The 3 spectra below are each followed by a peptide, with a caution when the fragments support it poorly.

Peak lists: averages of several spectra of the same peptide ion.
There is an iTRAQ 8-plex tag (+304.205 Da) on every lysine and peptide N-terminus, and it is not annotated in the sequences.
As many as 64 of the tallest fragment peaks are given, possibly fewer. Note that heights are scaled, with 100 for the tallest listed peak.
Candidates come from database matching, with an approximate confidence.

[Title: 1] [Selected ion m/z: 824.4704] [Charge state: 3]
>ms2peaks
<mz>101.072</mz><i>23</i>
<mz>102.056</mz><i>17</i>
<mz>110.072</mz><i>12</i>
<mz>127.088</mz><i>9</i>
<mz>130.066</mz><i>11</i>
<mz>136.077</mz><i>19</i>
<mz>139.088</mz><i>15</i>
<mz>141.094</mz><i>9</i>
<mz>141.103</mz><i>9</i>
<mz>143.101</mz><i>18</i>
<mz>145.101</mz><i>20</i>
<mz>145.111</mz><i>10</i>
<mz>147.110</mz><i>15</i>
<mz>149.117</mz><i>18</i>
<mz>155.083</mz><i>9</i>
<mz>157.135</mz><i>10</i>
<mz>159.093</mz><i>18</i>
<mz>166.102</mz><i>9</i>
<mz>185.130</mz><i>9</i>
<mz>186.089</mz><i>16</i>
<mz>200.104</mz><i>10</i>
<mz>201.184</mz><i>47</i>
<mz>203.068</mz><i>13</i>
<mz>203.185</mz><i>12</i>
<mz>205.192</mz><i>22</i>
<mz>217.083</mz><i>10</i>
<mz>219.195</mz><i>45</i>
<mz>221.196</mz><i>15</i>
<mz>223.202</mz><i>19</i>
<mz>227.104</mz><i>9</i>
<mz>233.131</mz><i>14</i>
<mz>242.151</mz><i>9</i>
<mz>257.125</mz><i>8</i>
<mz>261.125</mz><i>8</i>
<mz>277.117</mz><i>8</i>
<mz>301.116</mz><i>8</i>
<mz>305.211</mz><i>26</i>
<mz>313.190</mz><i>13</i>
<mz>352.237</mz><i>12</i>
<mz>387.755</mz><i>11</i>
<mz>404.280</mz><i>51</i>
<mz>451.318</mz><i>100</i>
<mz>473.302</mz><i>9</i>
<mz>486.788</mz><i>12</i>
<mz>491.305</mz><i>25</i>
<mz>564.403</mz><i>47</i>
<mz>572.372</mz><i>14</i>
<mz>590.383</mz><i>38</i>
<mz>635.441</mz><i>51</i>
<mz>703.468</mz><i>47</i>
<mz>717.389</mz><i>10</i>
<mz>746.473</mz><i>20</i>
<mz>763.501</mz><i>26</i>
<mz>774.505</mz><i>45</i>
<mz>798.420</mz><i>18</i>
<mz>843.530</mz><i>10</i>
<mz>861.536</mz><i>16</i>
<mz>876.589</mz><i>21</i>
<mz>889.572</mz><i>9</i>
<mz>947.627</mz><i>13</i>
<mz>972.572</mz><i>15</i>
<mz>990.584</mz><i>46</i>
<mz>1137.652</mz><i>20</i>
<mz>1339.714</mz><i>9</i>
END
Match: VSVLASEFSDGQALQALK [almost certain, 99%]
Marked peaks: 451.32 (y1), 564.40 (y2), 635.44 (y3), 763.50 (y4), 876.59 (y5), 947.63 (y6), 404.28 (b1), 590.38 (b3), 703.47 (b4), 774.51 (b5), 861.54 (b6), 990.58 (b7), 1137.65 (b8), 1339.71 (b10), 746.47 (y4-NH3), 473.30 (b2-H2O), 572.37 (b3-H2O), 843.53 (b6-H2O), 972.57 (b7-H2O), 157.14 (int(LA-CO)), 185.13 (int(LA)), 186.09 (int(GQ)), 200.10 (int(QA)), 203.07 (int(SD)), 217.08 (int(SE)), 242.15 (int(LQ)), 257.13 (int(GQA)), 277.12 (int(EF)), 301.12 (int(DGQ)), 313.19 (int(QAL)), 101.07 (immonium Q), 102.06 (immonium E), 305.21 (cleaved tag)

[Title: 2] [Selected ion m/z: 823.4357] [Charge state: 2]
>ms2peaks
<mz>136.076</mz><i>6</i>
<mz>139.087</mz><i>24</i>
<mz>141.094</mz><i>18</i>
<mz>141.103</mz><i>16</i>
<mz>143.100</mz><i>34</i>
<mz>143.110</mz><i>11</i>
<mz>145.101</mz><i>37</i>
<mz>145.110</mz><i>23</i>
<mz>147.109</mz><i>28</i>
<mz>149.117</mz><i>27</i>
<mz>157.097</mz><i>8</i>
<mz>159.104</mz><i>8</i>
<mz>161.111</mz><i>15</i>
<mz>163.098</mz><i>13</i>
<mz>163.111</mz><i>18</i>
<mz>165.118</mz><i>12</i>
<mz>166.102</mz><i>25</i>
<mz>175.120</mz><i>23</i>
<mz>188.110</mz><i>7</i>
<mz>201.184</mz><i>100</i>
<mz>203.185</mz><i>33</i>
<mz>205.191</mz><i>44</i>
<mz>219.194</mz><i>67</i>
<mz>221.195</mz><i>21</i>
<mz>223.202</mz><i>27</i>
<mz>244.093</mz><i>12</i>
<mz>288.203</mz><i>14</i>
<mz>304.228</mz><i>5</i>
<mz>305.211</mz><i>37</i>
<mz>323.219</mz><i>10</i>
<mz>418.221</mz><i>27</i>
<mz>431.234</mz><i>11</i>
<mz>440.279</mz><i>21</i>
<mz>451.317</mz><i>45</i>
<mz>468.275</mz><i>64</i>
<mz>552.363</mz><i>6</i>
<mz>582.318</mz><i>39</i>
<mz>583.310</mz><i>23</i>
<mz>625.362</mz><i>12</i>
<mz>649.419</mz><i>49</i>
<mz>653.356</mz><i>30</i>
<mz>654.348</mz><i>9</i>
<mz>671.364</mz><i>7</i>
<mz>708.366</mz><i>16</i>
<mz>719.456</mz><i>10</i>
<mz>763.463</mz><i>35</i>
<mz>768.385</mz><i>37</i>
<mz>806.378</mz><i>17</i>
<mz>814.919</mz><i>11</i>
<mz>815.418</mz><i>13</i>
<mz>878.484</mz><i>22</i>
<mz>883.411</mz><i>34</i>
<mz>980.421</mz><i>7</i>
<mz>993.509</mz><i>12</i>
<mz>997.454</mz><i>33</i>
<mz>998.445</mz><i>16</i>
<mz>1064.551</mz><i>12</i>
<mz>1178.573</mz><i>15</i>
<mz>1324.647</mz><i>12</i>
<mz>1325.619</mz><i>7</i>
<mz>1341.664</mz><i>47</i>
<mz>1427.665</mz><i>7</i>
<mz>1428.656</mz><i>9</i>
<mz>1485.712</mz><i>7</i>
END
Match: YNAN(+0.98)DNPTK [almost certain, 99%]
Marked peaks: 451.32 (y1), 552.36 (y2), 649.42 (y3), 763.46 (y4), 878.48 (y5), 993.51 (y6), 1064.55 (y7), 468.28 (b1), 582.32 (b2), 653.36 (b3), 768.39 (b4), 883.41 (b5), 997.45 (b6), 431.23 (y5-NH3^2+), 980.42 (b6-NH3), 440.28 (a1), 625.36 (a3), 814.92 (precursor-NH3^2+), 136.08 (immonium Y), 305.21 (cleaved tag), 815.42 (precursor-NH3^2+ M+1), 998.45 (b6 M+1)

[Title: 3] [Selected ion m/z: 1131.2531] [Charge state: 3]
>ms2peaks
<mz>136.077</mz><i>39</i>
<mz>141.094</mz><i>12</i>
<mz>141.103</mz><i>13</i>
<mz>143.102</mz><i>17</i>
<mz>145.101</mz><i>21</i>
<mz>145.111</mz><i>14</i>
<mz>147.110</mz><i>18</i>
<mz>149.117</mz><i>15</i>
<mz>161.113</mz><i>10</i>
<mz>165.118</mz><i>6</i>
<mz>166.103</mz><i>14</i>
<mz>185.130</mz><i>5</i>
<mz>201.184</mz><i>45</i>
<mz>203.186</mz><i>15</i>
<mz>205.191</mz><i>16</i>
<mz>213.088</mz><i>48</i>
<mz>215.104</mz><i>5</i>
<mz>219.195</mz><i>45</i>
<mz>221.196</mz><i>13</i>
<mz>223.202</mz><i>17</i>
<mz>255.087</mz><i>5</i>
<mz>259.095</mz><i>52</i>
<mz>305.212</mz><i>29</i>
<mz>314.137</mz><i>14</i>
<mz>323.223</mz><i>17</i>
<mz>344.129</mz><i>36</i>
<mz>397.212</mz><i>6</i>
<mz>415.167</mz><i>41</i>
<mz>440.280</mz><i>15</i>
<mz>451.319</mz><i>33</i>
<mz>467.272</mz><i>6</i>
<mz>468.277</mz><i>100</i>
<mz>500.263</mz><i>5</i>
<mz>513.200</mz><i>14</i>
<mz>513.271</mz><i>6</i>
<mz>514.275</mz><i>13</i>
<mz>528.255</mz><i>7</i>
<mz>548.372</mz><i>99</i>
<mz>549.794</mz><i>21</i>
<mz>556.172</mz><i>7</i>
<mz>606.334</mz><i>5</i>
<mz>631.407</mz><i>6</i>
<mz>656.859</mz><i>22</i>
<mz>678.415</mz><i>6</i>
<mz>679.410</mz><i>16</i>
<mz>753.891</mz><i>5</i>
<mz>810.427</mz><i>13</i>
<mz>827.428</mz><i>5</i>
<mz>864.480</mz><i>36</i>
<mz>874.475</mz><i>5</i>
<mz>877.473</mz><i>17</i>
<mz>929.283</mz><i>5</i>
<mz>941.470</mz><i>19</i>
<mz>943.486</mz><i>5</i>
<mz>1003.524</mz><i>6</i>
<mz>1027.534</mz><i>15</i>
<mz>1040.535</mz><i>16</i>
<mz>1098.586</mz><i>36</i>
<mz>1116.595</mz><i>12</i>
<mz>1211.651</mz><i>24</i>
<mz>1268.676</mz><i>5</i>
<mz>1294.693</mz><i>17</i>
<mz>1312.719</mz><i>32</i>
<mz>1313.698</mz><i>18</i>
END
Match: YPLADYALTPDMAIVDANLVM(+15.99)DMPK [more likely than not, 70%] / YPLADYALTPDMAIVDANLVMDM(+15.99)PK [less likely, 25%]
Marked peaks for the first candidate: 451.32 (y1), 548.37 (y2), 679.41 (y3), 941.47 (y5), 1040.54 (y6), 468.28 (b1), 678.42 (b3), 864.48 (b5), 1027.53 (b6), 1098.59 (b7), 1211.65 (b8), 1312.72 (b9), 877.47 (y5-CH4SO), 1294.69 (b9-H2O), 440.28 (a1), 185.13 (int(LA)), 213.09 (int(PD)), 215.10 (int(VD)), 314.14 (int(TPD)), 344.13 (int(PDM)), 397.21 (int(PLAD)), 415.17 (int(PDMA)), 528.26 (int(PDMAI)), 136.08 (immonium Y), 305.21 (cleaved tag)

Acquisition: Derived from Escherichia coli. Note that fragmentation was by HCD.